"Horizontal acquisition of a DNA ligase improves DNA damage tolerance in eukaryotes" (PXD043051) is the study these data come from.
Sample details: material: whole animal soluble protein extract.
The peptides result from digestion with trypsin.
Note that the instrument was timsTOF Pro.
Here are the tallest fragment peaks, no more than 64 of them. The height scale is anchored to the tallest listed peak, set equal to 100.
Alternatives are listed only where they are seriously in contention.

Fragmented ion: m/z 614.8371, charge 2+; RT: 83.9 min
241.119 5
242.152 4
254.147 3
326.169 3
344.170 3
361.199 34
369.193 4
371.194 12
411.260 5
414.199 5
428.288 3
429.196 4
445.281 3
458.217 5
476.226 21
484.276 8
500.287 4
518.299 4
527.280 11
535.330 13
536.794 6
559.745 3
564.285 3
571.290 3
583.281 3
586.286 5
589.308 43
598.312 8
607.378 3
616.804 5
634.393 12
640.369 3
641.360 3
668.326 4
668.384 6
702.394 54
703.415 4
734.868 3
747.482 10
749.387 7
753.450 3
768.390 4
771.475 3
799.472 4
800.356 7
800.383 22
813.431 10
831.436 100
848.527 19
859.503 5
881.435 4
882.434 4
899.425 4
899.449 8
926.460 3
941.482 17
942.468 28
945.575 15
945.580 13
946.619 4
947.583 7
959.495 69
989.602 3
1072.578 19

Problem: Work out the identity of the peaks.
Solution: 361.199 y2 +WR, 476.226 y3 +D, 589.308 y4 +L, 702.394 y5 +I, 831.436 y6 +E, 959.495 y7 +Q, 1072.578 y8 +I, 536.794 y8^2+, 527.280 b5, 640.369 b6 +I, 753.450 b7 +L, 344.170 y2-NH3, 458.217 y3-H2O, 813.431 y6-H2O, 941.482 y7-H2O, 942.468 y7-NH3, 242.152 int(IQ), 371.194 int(IQE), 484.276 int(IQEI)

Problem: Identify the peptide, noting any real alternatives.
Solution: GVIQEILDWR
ID confidence: confident

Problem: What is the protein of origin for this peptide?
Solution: Acetyl-CoA carboxylase (QVE165_LOCUS5274, A0A813UDJ6, Adineta steineri), residues 2244 to 2253; it is shared, with other genes numbering 7.

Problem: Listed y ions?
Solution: y2, y3, y4, y5, y6, y7 and y8.

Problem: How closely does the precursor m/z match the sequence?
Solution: m/z calculated: 614.8379. Resulting error: -1.2 ppm.